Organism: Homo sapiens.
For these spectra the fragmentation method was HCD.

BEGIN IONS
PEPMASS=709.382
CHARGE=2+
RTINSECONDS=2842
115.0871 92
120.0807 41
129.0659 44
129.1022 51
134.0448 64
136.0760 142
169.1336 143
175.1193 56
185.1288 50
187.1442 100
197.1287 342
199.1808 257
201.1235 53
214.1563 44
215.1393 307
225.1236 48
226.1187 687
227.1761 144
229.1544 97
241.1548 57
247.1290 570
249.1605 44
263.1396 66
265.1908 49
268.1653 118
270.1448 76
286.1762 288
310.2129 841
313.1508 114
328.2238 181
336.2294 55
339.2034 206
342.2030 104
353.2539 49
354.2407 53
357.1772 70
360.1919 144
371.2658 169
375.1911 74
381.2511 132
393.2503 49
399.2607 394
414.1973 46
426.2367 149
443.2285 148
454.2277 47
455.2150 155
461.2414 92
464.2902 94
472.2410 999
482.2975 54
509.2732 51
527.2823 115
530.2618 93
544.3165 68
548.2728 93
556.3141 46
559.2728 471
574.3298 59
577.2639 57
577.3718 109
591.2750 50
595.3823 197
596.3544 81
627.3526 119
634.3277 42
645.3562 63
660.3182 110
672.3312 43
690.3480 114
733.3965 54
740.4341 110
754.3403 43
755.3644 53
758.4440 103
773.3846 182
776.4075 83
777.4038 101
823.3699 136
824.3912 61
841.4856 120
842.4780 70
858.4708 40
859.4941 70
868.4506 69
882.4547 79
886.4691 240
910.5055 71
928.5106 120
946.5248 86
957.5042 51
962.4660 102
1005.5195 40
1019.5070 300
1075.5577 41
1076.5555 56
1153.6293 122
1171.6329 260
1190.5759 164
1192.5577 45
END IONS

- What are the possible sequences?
  LTLAPVYTSPQLD
Estimated probability: 99%

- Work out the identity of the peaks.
  y1 = 134.0448, immonium Y = 136.0760, LA internal = 185.1288, a2 = 187.1442, b2-H2O = 197.1287, b2 = 215.1393, PQ internal = 226.1187, y2 = 247.1290, VY internal = 263.1396, APV internal = 268.1653, TLA internal = 286.1762, b3-H2O = 310.2129, SPQ internal = 313.1508, b3 = 328.2238, PQL internal = 339.2034, y3-H2O = 357.1772, PVY internal = 360.1919, a4 = 371.2658, y3 = 375.1911, b4-H2O = 381.2511, b4 = 399.2607, TSPQ internal = 414.1973, SPQL internal = 426.2367, y4-H2O = 454.2277, y4-NH3 = 455.2150, PVYT internal = 461.2414, y4 = 472.2410, PVYTS internal = 548.2728, y5 = 559.2728, b6-H2O = 577.3718, b6 = 595.3823, y6 = 660.3182, b7-H2O = 740.4341, b7 = 758.4440, b8-H2O = 841.4856, b8 = 859.4941, b9-H2O = 928.5106, b9 = 946.5248, y9 = 1019.5070, b11-H2O = 1153.6293, b11 = 1171.6329

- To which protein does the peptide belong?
  Nuclear pore membrane glycoprotein 210 (NUP210, Q8TEM1), residues 752 to 764.

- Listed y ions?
  y1, y2, y3, y4, y5, y6 and y9.

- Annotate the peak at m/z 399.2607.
  m/z 399.2607: b4, the first 4 residues (LTLA), charge 1+.

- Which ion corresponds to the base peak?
  The signal at m/z 472.2410 is annotated y4: the last 4 residues (PQLD), charge 1+.